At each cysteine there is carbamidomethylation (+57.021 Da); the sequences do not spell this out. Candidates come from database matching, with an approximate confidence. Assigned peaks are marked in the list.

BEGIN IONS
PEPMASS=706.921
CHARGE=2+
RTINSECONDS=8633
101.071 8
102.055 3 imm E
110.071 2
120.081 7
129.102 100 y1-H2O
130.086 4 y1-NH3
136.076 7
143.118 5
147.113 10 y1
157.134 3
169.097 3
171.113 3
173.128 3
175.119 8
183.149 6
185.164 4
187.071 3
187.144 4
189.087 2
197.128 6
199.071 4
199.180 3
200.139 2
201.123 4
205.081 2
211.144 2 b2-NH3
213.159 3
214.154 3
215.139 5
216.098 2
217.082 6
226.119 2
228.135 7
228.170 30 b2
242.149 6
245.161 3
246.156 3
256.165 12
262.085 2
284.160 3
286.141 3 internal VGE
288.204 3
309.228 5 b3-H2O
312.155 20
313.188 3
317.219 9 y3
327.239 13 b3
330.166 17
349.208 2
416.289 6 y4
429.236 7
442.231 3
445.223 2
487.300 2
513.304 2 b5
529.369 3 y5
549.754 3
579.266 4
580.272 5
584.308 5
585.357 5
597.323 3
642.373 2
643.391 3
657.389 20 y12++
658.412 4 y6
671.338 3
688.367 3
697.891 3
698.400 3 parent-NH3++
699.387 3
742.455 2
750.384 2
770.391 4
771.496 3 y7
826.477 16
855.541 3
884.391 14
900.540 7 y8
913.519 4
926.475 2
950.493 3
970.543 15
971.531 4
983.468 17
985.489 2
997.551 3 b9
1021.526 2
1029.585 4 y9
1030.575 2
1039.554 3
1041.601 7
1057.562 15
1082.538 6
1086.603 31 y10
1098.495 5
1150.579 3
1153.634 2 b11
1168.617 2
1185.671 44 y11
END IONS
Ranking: {"VKVGEEIEIVGIK": "confident, 99%"}
Modifications: none; Formula: C64H113N15O20; Monoisotopic mass: 1411.8286 Da; Backbone bonds with an ion: 12 of 12; Observed mass: 1411.827 Da
Likely interfering peptide: DTLVVGDDTFTTK, charge 2, m/z 706.35; its peaks: b2 217.082 | b3 330.166 | y3 349.208 | b4 429.236 | y5 597.323 | y9 983.468 | y10 1082.538

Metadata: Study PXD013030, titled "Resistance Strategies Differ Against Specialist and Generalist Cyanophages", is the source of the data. Recorded for this sample: organism: Synechococcus; treatment: cyanophage infection. Digestion was done with trypsin. Acquisition: HCD on Q Exactive.